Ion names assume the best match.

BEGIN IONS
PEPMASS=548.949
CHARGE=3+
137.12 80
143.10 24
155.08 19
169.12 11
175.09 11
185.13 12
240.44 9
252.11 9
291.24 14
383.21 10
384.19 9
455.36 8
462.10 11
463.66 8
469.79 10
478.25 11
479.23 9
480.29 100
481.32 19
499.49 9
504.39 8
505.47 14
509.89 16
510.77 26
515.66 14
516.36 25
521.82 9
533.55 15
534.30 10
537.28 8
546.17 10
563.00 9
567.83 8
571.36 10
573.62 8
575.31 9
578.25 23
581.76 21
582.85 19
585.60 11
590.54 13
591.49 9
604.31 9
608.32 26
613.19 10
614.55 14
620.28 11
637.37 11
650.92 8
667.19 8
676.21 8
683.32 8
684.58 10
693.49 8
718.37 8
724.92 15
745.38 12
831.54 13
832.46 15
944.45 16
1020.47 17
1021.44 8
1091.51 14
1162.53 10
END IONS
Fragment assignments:
- 185.13: y1 +R[Label:13C(6)15N(4)]
- 383.21: y3 +PT
- 480.29: y4 +P
- 608.32: y5 +Q
- 745.38: y6 +H
- 832.46: y7 +S
- 1020.47: y9 +ST
- 1091.51: y10 +A
- 1162.53: y11 +A
- 581.76: y11^2
- 724.92: y14^2 +GTQ
- 169.12: a2
- 481.32: y4 iso1
- 1021.44: y9 iso1
Best match: VPGTQAASTSHQPPTR[Label:13C(6)15N(4)]
Reliability: high, 99%
Modifications: a heavy SILAC label on R16; Molecular formula: C62[13C]6H111N19[15N]4O24; Species: Homo sapiens; Residues whose order the peaks leave open: V1-P2, G3-Q5, S8-T9, P14-T15

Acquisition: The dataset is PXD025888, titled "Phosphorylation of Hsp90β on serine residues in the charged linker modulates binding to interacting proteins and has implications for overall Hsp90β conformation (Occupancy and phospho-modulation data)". The biological material was derived from Homo sapiens. For these measurements the instrument was Orbitrap Fusion. Fragment m/z values are accurate only to about 0.5.